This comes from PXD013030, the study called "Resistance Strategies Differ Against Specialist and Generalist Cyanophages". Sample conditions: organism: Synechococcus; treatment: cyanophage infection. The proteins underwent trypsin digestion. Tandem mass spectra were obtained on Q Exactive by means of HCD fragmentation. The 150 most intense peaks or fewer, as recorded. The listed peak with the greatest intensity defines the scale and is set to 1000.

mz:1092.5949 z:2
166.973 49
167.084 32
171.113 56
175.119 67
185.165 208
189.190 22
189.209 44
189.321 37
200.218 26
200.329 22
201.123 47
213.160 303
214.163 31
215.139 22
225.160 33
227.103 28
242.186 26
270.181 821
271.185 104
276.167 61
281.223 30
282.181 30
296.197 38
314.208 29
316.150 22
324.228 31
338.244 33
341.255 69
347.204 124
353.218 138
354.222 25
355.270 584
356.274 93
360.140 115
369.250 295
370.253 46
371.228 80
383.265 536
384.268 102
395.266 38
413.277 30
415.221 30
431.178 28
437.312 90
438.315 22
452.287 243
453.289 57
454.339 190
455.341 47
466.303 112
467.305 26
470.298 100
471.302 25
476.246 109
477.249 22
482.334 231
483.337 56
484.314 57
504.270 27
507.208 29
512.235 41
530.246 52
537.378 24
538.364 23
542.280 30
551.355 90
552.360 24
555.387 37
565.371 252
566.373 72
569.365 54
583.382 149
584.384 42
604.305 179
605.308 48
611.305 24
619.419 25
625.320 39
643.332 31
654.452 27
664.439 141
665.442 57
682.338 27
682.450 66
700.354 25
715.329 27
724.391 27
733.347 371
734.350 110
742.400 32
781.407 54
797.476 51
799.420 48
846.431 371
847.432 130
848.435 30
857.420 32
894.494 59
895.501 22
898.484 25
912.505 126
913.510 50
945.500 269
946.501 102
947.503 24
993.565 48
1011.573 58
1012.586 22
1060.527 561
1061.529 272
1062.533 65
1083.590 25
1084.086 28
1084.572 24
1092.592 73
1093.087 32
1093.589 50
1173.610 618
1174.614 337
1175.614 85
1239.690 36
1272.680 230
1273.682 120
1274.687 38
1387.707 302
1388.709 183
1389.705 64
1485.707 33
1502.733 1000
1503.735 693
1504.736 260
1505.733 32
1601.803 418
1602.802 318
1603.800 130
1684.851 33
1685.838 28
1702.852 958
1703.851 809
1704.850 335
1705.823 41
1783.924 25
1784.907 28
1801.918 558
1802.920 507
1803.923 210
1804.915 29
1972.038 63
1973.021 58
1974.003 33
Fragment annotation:
mz,ion
171.113,internal GI
175.119,y1
185.165,a2
201.123,internal VT
213.160,b2
214.163,b2 M+1
242.186,a3
270.181,b3
271.185,b3 M+1
276.167,y2
296.197,internal IVT-H2O
314.208,internal IVT
316.150,internal TVD
347.204,y3
355.270,a4
356.274,a4 M+1
369.250,internal VGIV
370.253,internal VGIV M+1
371.228,internal GIVT
383.265,b4
384.268,b4 M+1
413.277,internal IVTV
415.221,internal VTVD
431.178,internal TVDD
454.339,a5
455.341,a5 M+1
476.246,y4
477.249,y4 M+1
482.334,b5
483.337,b5 M+1
555.387,a6
565.371,b6-H2O
566.373,b6-H2O M+1
583.382,b6
584.384,b6 M+1
604.305,y5
605.308,y5 M+1
654.452,a7
664.439,b7-H2O
665.442,b7-H2O M+1
682.450,b7
733.347,y6
734.350,y6 M+1
797.476,b8
846.431,y7
847.432,y7 M+1
848.435,y7 M+2
894.494,b9-H2O
895.501,b9-H2O M+1
912.505,b9
913.510,b9 M+1
945.500,y8
946.501,y8 M+1
947.503,y8 M+2
993.565,b10-H2O
1011.573,b10
1060.527,y9
1061.529,y9 M+1
1062.533,y9 M+2
1083.590,precursor-H2O 2+
1084.086,precursor-H2O 2+ M+1
1092.592,precursor 2+
1093.087,precursor 2+ M+1
1093.589,precursor 2+ M+2
1173.610,y10
1174.614,y10 M+1
1175.614,y10 M+2
1239.690,b12
1272.680,y11
1273.682,y11 M+1
1274.687,y11 M+2
1387.707,y12
1388.709,y12 M+1
1389.705,y12 M+2
1485.707,y13-NH3
1502.733,y13
1503.735,y13 M+1
1504.736,y13 M+2
1505.733,y13 M+3
1601.803,y14
1602.802,y14 M+1
1603.800,y14 M+2
1684.851,y15-H2O
1702.852,y15
1703.851,y15 M+1
1704.850,y15 M+2
1801.918,y16
1802.920,y16 M+1
1803.923,y16 M+2
1804.915,y16 M+3
1972.038,y18
Best hit: LVGIVTVDDVIDVIEQEATR - very strong, 99%
PTMs: none
Matched intensity: 86%
Bonds covered: 18 of 19
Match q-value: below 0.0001
Observed mass: 2183.175 Da